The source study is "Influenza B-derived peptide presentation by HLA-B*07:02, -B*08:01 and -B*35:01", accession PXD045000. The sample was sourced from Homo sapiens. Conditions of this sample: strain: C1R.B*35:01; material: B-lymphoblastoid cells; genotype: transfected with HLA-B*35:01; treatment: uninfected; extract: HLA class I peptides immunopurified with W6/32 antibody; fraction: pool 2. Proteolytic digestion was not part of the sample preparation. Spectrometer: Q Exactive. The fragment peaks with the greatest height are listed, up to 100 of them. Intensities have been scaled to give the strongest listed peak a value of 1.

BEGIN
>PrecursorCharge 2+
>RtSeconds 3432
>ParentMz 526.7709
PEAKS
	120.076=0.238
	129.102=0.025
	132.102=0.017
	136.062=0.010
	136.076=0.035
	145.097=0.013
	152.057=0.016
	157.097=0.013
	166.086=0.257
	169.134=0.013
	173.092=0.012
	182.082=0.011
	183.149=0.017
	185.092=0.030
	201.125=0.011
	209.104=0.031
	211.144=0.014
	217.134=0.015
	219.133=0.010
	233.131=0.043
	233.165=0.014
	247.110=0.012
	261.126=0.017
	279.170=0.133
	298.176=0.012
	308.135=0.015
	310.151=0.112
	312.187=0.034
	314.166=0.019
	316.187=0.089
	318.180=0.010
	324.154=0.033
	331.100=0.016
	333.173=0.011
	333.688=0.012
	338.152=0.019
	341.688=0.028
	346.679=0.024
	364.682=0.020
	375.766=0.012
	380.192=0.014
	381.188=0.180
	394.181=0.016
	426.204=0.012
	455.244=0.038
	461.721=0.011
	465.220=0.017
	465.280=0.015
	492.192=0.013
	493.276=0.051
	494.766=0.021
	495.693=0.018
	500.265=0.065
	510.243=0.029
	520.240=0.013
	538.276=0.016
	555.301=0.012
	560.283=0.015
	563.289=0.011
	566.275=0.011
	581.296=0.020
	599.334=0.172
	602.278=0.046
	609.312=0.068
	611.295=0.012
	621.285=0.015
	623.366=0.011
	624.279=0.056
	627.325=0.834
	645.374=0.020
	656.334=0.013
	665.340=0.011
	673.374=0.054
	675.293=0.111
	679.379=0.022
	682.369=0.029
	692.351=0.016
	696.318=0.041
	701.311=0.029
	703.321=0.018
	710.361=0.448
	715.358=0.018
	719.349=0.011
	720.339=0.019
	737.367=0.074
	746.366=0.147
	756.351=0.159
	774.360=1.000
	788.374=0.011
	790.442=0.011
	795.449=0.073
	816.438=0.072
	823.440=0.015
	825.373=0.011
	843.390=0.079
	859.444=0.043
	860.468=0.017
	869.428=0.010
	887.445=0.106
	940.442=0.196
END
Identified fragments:
166.086	y1 +F
279.170	y2 +I
426.204	y3 +M[Oxidation]
173.092	b2 +TA
310.151	b3 +H
381.188	b4 +A
627.325	b6 +FV
314.166	b6++
774.360	b7 +M[Oxidation]
887.445	b8 +I
679.379	y6-CH4SO
816.438	y7-CH4SO
510.243	b5-H2O
609.312	b6-H2O
710.361	b7-CH4SO
756.351	b7-H2O
823.440	b8-CH4SO
869.428	b8-H2O
145.097	a2
599.334	a6
746.366	a7
859.444	a8
494.766	parent-CH4SO++
209.104	internal AH
233.131	internal M[Oxidation]I-CO
247.110	internal VM[Oxidation]
261.126	internal M[Oxidation]I
318.180	internal AFV
394.181	internal FVM[Oxidation]
465.220	internal AFVM[Oxidation]
Peptide call: TAHAFVM[Oxidation]IF (confidence 99%)
Cleavages seen: 6 of 8; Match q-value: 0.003; Residues whose order the peaks leave open: T1-A2, F5-V6